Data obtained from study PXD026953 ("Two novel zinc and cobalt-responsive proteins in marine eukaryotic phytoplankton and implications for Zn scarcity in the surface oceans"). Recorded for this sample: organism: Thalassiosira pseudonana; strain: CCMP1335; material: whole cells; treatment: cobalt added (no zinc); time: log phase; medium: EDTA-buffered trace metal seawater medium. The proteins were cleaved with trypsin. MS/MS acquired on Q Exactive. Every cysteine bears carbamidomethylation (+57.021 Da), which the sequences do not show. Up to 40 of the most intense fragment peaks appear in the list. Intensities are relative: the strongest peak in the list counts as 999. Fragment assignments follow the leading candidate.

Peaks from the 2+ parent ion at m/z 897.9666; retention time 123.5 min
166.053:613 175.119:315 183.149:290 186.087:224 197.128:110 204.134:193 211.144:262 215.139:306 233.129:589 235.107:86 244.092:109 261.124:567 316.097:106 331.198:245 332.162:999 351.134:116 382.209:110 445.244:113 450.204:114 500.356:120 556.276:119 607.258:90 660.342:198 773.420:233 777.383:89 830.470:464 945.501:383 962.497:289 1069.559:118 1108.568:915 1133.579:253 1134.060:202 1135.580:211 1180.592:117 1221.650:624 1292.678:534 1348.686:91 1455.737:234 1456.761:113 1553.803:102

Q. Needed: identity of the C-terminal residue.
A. Residue: arginine (R).

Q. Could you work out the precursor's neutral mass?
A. The neutral mass is 1793.919 Da, from (m/z − 1.00728) × 2.

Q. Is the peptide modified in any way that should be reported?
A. None.

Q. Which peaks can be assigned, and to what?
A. 175.119: y1 +R; 500.356: y4 +ILV; 830.470: y7 +SQD; 945.501: y8 +D; 1108.568: y9 +Y; 1221.650: y10 +L; 1292.678: y11 +A; 1455.737: y12 +Y; 556.276: b5-H2O; 215.139: a2; 332.162: int PYA; 445.244: int LPYA

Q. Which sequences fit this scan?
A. ELPYALYDSQDILVR, probability 99%

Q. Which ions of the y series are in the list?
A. y1, y4, y7, y8, y9, y10, y11 and y12.

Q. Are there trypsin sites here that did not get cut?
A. None were missed.